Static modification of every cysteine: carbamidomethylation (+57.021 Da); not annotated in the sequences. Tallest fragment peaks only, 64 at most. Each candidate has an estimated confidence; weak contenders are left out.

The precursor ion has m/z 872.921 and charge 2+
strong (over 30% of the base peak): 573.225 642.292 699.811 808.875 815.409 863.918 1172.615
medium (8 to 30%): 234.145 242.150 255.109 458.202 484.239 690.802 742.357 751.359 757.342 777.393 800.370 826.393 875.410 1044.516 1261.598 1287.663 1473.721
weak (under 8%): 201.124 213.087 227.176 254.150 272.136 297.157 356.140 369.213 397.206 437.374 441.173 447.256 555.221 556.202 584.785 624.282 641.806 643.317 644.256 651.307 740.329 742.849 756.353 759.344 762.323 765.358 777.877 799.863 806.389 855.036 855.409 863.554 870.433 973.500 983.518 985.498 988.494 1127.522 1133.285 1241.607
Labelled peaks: 201.124 = internal LS | 227.176 = internal LI | 234.145 = y2 | 255.109 = b2-NH3 | 272.136 = b2 | 441.173 = b4-NH3 | 458.202 = b4 | 484.239 = y4 | 555.221 = b5-H2O | 556.202 = b5-NH3 | 573.225 = b5 | 644.256 = b6 | 690.802 = b12-H2O²⁺ | 699.811 = b12²⁺ | 740.329 = b7-NH3 | 756.353 = b13²⁺ | 757.342 = b7 | 762.323 = y6 | 799.863 = b14²⁺ | 806.389 = y14-H2O²⁺ | 815.409 = y14²⁺ | 863.918 = p-H2O²⁺ | 870.433 = b8 | 875.410 = y7 | 983.518 = b9 | 988.494 = y8 | 1172.615 = y10 | 1261.598 = b11 | 1287.663 = y11 | 1473.721 = y13
Sequence: DRGEDALIIYDDLSK, carrying a sodium ion in place of a proton (+21.982 Da) at an undetermined site
Estimated confidence: 90%

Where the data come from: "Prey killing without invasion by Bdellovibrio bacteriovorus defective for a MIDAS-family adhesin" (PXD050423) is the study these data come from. Recorded for this sample: organism: Escherichia coli prey with Bdellovibrio bacteriovorus predator; strain: B. bacteriovorus HD100 Δbd0875 on E. coli S17-1; material: empty bdelloplasts enriched by Percoll gradient; genotype: predator deletion of bd0875 (MIDAS adhesin). The protease here was trypsin. MS2 spectra: HCD, acquired on Q Exactive.